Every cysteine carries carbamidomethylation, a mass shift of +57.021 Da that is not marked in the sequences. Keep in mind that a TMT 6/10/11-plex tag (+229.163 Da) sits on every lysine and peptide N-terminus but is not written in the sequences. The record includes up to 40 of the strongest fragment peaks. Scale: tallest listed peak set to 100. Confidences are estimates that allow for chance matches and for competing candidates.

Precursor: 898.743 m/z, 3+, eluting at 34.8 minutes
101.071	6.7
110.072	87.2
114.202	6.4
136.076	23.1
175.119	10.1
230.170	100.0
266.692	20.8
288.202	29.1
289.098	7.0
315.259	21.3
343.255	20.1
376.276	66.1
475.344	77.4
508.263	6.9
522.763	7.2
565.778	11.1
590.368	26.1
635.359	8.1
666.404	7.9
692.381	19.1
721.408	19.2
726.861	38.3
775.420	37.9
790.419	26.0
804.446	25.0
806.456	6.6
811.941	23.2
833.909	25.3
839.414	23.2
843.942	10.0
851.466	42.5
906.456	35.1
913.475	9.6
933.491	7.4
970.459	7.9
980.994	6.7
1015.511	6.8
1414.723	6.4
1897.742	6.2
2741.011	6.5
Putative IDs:
  IYEGM(+15.99)MHSSCQQEM(+15.99)MDVK, probability 90%
  IYEGM(+15.99)M(+15.99)HSSCQQEMMDVK, probability 5%
Mods: oxidation on M5 and oxidation on M14; Chemical formula: C105[13C]8H182N26[15N]2O37S5; Bond coverage: 9 of 17; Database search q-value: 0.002; Protein: Acyl-protein thioesterase 1 (Lypla1, P97823); Protein positions: 202-219; Measured neutral mass: 2693.207 Da
Identified fragments, taking the likeliest candidate: y1+ = 376.276 | y2+ = 475.344 | y3+ = 590.368 | y4+ = 721.408 | b1+ = 343.255 | b3+ = 635.359 | b4+ = 692.381 | b5+ = 839.414 | b6+ = 970.459 | y5-CH4SO+ = 804.446 | y6-CH4SO+ = 933.491 | b5-CH4SO+ = 775.420 | b6-CH4SO+ = 906.456 | a1+ = 315.259 | int. CQ = 289.098 | Q immonium = 101.071 | H immonium = 110.072 | Y immonium = 136.076 | whole tag = 230.170

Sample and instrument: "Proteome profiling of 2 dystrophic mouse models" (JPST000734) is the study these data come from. Sample: Mus musculus. Conditions of this sample: strain: C57BL/6 background; material: tibialis anterior muscle; health: mixed: healthy and Duchenne muscular dystrophy models; multiplexed genotypes: wild type, mdx, mdx52 (3 mice each); fraction: IEF fraction 63. The enzyme used for digestion was trypsin. These are HCD spectra acquired on Q Exactive.